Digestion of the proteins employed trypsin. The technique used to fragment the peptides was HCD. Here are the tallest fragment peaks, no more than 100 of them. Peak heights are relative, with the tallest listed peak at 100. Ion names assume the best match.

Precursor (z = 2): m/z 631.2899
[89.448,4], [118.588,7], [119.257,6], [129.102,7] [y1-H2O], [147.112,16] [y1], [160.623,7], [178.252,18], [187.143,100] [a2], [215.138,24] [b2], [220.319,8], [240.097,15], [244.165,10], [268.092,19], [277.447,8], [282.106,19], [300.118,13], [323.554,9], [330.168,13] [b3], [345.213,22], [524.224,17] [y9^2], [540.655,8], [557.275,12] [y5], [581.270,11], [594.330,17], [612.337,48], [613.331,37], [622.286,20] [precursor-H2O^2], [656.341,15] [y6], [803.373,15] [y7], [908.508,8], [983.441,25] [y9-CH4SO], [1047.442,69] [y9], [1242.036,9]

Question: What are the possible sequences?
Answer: TIDEM[+15.9949]VGHSEK (0.99)

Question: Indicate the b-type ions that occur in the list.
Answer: b2 and b3.

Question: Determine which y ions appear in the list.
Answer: y1, y5, y6, y7 and y9.

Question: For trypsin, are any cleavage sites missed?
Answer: It has none.